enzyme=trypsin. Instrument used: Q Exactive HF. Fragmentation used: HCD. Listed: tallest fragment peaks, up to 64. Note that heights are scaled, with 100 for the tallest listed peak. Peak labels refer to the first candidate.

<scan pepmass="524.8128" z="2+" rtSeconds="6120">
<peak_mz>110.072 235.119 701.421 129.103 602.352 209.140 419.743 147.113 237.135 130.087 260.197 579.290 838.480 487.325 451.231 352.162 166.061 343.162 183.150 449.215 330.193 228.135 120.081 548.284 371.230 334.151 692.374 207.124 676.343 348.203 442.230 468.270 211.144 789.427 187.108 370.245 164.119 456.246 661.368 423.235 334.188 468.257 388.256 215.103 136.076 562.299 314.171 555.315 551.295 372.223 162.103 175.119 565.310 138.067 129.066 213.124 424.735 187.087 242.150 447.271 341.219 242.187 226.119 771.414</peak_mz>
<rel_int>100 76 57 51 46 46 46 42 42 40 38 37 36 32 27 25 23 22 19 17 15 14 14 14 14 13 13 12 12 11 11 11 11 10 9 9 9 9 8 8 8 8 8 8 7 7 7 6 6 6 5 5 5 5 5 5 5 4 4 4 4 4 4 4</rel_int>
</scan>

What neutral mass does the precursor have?
Take the m/z, subtract 1.00728, multiply what remains by 2, and you get 1047.611 Da.

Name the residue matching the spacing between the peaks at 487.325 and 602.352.
Gap of 115.027 observed, consistent with residue mass 115.027 for aspartate (D).

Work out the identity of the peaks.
{"y1 +K": 147.113, "y2 +L": 260.197, "y3 +Q": 388.256, "y4 +V": 487.325, "y5 +D": 602.352, "y6 +V": 701.421, "y7 +H": 838.480, "y7++": 419.743, "y8++ +P": 468.270, "b2 +LP": 211.144, "b3 +H": 348.203, "b4 +V": 447.271, "b5 +D": 562.299, "b6 +V": 661.368, "b7 +Q": 789.427, "y1-H2O": 129.103, "y1-NH3": 130.087, "y2-H2O": 242.187, "y3-H2O": 370.245, "y3-NH3": 371.230, "b3-H2O": 330.193, "b7-H2O": 771.414, "a2": 183.150, "int VD-CO": 187.108, "int PH-CO": 207.124, "int HV-CO": 209.140, "int VD": 215.103, "int VQ": 228.135, "int PH": 235.119, "int HV": 237.135, "int QL": 242.150, "int VDV": 314.171, "int PHV": 334.188, "int VQL": 341.219, "int DVQ": 343.162, "int HVD": 352.162, "int VDVQ": 442.230, "int PHVD": 449.215, "int HVDV": 451.231, "int DVQL": 456.246, "int PHVDV": 548.284, "int PHVDVQ": 676.343, "immonium H": 110.072}

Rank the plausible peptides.
LPHVDVQLK
Confidence: confident

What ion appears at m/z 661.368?
The m/z 661.368 peak is b6, meaning the first 6 residues (LPHVDV), charge 1+.

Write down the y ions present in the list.
y1, y2, y3, y4, y5, y6, y7 and y8.

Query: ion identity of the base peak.
m/z 110.072: immonium H, the immonium ion of histidine.

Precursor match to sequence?
m/z (calc) = 524.8111; error = +3.2 ppm.